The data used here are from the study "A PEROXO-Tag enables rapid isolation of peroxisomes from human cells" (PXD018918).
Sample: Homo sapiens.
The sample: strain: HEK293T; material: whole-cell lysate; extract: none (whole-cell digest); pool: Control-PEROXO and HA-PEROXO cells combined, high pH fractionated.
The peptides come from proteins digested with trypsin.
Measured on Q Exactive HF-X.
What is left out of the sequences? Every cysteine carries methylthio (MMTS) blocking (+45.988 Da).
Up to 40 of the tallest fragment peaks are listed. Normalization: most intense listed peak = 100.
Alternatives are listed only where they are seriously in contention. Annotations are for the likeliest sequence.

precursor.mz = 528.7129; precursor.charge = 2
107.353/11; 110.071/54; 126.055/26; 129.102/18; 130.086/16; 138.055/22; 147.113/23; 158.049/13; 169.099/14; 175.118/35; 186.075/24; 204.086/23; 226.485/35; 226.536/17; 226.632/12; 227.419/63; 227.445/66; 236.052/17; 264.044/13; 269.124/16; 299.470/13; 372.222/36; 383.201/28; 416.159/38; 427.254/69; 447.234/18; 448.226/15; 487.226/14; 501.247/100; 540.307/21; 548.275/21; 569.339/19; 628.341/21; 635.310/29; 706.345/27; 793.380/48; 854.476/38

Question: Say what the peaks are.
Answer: 175.118 -> y1 | 236.052 -> a2 | 264.044 -> b2 | 447.234 -> y4 | 548.275 -> y5 | 635.310 -> y6 | 706.345 -> y7 | 793.380 -> y8

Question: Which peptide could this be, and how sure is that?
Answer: NCSASTSQGR
Estimated confidence: 0.99
Other possibilities: none found

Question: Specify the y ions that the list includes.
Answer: y1, y4, y5, y6, y7 and y8.

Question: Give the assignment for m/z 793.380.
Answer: Ion: y8. m/z: 793.380. Corresponds to the last 8 residues (SASTSQGR), charge 1+.

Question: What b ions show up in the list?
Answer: b2.

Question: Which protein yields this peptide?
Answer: ADP-ribosylation factor-like protein 6-interacting protein 4 (ARL6IP4, Q66PJ3), residues 35 to 44.